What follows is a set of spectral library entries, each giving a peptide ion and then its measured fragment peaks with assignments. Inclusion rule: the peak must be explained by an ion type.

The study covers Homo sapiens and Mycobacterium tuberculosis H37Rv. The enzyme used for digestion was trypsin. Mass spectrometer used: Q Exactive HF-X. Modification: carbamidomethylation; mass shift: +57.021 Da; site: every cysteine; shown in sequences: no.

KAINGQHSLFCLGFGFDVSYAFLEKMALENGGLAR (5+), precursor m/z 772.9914
120.081 100 immonium F
136.076 61 immonium Y
175.119 10 y1
177.102 11 internal GF-CO
187.108 8 internal VS
205.097 10 internal GF
219.113 8 internal AF
320.124 11 internal GFD
322.139 9 internal SYA
473.283 17 y5
548.799 9 b10^2
580.315 11 y11^2
587.325 26 y6
628.813 22 b11^2
685.354 13 b12^2
713.866 37 b13^2
716.366 23 y7
774.914 23 y14^2
787.400 23 b14^2
801.919 8 y15-NH3^2
810.432 19 y15^2
815.912 29 b15^2
829.451 19 y8
891.964 14 y16^2
900.488 28 y9
935.478 27 y17^2
946.959 33 b17^2
985.017 8 y18^2
1031.005 11 b19-H2O^2
1031.524 37 y10
1042.526 13 y19^2
1159.630 12 y11
1288.673 12 y12
Probability correct: 99%